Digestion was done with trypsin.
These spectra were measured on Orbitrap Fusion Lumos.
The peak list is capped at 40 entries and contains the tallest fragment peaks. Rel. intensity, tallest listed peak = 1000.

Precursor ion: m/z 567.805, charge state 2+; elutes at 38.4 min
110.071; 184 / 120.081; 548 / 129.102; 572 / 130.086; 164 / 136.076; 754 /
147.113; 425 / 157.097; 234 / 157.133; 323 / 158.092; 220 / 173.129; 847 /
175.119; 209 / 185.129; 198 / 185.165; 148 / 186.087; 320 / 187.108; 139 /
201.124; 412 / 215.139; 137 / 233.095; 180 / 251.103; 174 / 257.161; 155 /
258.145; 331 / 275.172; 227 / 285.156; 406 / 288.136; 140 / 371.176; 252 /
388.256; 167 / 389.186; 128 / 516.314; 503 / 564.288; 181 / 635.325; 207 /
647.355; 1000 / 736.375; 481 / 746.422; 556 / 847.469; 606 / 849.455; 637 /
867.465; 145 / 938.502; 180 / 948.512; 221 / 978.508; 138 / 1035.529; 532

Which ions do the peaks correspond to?
147.11,y1
275.17,y2
388.26,y3
516.31,y5
647.36,y6
746.42,y7
847.47,y8
978.51,y9
1035.53,y10
157.10,b2
288.14,b3
389.19,b4
130.09,y1-NH3
257.16,y2-H2O
258.15,y2-NH3
371.18,b4-H2O
129.10,a2
157.13,int AI-CO
173.13,int TV-CO
185.13,int AI
201.12,int TV
233.10,int MT

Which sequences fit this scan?
VGMTVMGAIQK (prob. 99%)

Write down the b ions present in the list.
b2, b3 and b4.

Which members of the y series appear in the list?
y1, y2, y3, y5, y6, y7, y8, y9 and y10.

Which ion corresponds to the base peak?
The peak at m/z 647.355 belongs to y6, i.e. the last 6 residues (MGAIQK), charge 1+.